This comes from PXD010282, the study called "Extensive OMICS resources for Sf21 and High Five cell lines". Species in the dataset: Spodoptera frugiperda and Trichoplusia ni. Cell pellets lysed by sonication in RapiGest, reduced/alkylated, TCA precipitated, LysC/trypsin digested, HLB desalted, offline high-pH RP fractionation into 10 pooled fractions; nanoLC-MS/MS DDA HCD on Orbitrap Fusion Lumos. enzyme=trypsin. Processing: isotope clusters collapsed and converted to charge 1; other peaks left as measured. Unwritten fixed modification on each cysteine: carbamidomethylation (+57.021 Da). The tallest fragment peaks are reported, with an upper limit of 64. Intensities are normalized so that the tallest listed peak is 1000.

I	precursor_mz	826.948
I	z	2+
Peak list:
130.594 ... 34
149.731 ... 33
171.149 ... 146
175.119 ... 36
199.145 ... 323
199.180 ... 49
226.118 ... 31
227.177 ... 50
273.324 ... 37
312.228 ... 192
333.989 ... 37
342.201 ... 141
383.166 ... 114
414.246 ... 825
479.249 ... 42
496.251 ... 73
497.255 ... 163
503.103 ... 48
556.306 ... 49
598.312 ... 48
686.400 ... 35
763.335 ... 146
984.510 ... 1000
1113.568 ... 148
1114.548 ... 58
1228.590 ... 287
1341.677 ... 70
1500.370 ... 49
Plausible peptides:
1) VVLLDEPTSGLDPAAR: 0.90
Mods: none
Matched intensity: 77%
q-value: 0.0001
Measured neutral mass: 1651.881 Da
What each peak is: 171.149 (a2), 175.119 (y1), 199.145 (b2), 199.180 (int. LL-CO), 227.177 (int. LL), 312.228 (b3), 342.201 (int. LLD), 414.246 (y4), 984.510 (y10), 1113.568 (y11), 1228.590 (y12), 1341.677 (y13)